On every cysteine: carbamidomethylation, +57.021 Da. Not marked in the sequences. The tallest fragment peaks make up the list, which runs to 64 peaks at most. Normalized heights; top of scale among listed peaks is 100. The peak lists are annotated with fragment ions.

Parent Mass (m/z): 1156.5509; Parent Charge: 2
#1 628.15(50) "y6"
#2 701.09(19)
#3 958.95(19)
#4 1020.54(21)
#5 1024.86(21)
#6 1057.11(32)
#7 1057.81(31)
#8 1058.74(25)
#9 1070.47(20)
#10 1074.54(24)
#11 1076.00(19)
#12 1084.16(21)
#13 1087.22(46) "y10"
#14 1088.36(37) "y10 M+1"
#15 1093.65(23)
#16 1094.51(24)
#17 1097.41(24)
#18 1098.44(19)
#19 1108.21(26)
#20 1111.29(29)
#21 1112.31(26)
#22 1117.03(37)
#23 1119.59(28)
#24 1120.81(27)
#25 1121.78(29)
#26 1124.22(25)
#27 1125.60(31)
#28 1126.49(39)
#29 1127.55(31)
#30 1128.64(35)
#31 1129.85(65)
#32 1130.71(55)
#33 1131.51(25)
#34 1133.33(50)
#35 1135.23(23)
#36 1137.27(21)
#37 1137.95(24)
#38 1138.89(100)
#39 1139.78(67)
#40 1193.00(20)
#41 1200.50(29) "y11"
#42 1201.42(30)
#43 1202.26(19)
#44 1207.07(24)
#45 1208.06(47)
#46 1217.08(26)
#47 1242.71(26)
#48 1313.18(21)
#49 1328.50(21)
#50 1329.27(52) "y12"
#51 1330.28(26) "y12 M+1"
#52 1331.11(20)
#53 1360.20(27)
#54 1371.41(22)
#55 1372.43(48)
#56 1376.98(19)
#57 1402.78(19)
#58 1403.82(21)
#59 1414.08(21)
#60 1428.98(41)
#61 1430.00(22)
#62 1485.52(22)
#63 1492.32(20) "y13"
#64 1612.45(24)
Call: YMVANQLYELCEAVGPEPTK (probable, 90%)
Elemental formula: C102H158N24O33S2
Explained intensity: 13%
Bonds covered: 5 of 19
Stretches of unproven order: Y1-L7, C11-V14, G15-K20

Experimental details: The sample was digested using trypsin. Frag. method: CID. Fragment tolerance: 0.5 m/z.